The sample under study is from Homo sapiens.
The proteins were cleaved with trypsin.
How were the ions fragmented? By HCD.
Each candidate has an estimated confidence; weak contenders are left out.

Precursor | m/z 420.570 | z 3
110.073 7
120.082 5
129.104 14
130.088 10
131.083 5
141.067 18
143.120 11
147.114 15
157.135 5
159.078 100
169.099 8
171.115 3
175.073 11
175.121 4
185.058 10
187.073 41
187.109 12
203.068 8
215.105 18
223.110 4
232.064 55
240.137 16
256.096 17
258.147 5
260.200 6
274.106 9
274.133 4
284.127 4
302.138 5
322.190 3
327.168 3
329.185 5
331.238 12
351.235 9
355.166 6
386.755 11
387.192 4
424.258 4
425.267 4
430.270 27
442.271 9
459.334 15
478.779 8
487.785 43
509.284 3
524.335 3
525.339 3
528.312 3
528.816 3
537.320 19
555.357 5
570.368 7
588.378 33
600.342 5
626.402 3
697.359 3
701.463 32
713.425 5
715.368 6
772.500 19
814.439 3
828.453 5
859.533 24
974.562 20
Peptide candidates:
* DAVDSAIEKALK, confident
Mods: none | Molecular formula: C54H94N14O20 | Calculated monoisotopic mass: 1258.6769 Da | Matched intensity: 76% | Source protein: Stromelysin-2 (MMP10, P09238) | Residues: 127-138 | Taxon: Homo sapiens | Order taken from the database: D1-A2
Fragment annotation:
* 129.104 = y1-H2O
* 130.088 = y1-NH3
* 143.120 = int. AV-CO
* 147.114 = y1
* 159.078 = a2
* 171.115 = int. AV
* 175.073 = int. DS-CO
* 185.058 = int. DS-H2O
* 187.073 = b2
* 187.109 = int. VD-CO
* 203.068 = int. DS
* 215.105 = int. VD
* 256.096 = int. DSA-H2O
* 258.147 = a3
* 260.200 = y2
* 274.106 = int. DSA
* 284.127 = int. VDS-H2O
* 302.138 = int. VDS
* 329.185 = int. EKA
* 331.238 = y3
* 351.235 = y6^2
* 386.755 = y7^2
* 387.192 = int. DSAI
* 430.270 = y8^2
* 442.271 = int. AIEK
* 459.334 = y4
* 478.779 = y9-H2O^2
* 487.785 = y9^2
* 528.312 = y10-H2O^2
* 528.816 = y10-H2O^2 M+1
* 537.320 = y10^2
* 570.368 = y5-H2O
* 588.378 = y5
* 701.463 = y6
* 772.500 = y7
* 859.533 = y8
* 974.562 = y9